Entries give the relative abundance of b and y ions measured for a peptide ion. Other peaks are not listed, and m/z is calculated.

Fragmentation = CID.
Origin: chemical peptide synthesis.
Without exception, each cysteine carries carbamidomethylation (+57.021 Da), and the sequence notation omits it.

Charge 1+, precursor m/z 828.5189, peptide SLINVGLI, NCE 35
<peaks>
697.424   100 "b7"
628.403   10 "y6"
584.340   28 "b6"
527.319   38 "b5"
515.319   17 "y5"
428.250   3 "b4"
314.207   2 "b3"
</peaks>

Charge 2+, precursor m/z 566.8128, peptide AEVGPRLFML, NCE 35
<peaks>
1001.524   29 "b9"
932.539   28 "y8"
870.483   49 "b8"
833.470   48 "y7"
776.449   23 "y6"
723.415   17 "b7"
679.396   2 "y5"
610.331   5 "b6"
531.294   10 "y9^2"
523.295   12 "y4"
501.265   100 "b9^2"
466.773   76 "y8^2"
454.230   8 "b5"
435.745   6 "b8^2"
417.239   2 "y7^2"
410.211   6 "y3"
388.728   6 "y6^2"
362.211   1 "b7^2"
357.177   5 "b4"
340.202   2 "y5^2"
300.155   7 "b3"
263.142   19 "y2"
201.087   13 "b2"
</peaks>

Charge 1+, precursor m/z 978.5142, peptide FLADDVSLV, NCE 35
<peaks>
861.435   100 "b8"
748.351   25 "b7"
718.362   4 "y7"
661.319   31 "b6"
647.325   6 "y6"
562.251   11 "b5"
532.298   2 "y5"
447.224   4 "b4"
</peaks>

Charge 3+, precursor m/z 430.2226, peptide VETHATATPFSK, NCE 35
<peaks>
822.436   4 "y8"
811.394   4 "b8"
751.398   4 "y7"
710.347   5 "b7"
650.351   9 "y6"
639.310   1 "b6"
595.296   62 "y11^2"
579.314   8 "y5"
538.262   2 "b5"
530.775   100 "y10^2"
480.251   4 "y9^2"
478.266   36 "y4"
467.225   4 "b4"
411.721   6 "y8^2"
406.201   5 "b8^2"
381.213   3 "y3"
376.203   1 "y7^2"
355.677   3 "b7^2"
320.158   4 "b6^2"
290.160   3 "y5^2"
269.635   3 "b5^2"
239.637   18 "y4^2"
234.145   2 "y2"
229.118   21 "b2"
</peaks>